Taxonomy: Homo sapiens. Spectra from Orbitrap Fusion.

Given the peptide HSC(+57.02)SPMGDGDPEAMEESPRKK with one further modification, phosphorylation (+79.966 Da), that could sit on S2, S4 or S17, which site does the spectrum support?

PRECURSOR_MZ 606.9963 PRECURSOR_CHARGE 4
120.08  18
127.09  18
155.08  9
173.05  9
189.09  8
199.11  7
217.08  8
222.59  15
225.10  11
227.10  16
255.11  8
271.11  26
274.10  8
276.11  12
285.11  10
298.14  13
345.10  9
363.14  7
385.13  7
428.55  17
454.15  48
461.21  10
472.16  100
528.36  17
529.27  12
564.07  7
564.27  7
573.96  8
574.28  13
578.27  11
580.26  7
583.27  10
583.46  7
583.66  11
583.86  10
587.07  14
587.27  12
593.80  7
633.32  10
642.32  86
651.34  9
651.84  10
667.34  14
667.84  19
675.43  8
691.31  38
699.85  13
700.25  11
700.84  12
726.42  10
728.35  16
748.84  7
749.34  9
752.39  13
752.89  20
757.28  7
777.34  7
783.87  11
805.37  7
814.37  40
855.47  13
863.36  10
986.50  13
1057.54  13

Site assignment: S17 (HSC(+57.02)SPMGDGDPEAMEES(+79.97)PRKK). The signal assigned to b4 at 472.16, y9++ at 578.27 and y11++ at 691.31 is compatible with S17 and not with S4. The ion evidence from b4 at 472.16, y9++ at 578.27 and y11++ at 691.31 matches a modified S17 and not a modification on S2.

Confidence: high, 99%
Interpreted peaks: 528.36 = y4, 578.27 = y9++, 691.31 = y11++, 461.21 = y11+++, 777.34 = y13++, 863.36 = y15++, 225.10 = b2, 385.13 = b3, 472.16 = b4, 285.11 = b5++, 700.25 = b6, 757.28 = b7, 726.42 = y6-H3PO4, 855.47 = y7-H3PO4, 986.50 = y8-H3PO4, 1057.54 = y9-H3PO4, 529.27 = y9-H3PO4++, 593.80 = y10-H3PO4++, 642.32 = y11-H3PO4++, 728.35 = y13-H3PO4++, 814.37 = y15-H3PO4++, 454.15 = b4-H2O, 276.11 = b5-H2O++, 173.05 = GD internal, 199.11 = PE-CO internal, 227.10 = PE internal, 298.14 = PEA internal, 345.10 = GDGD internal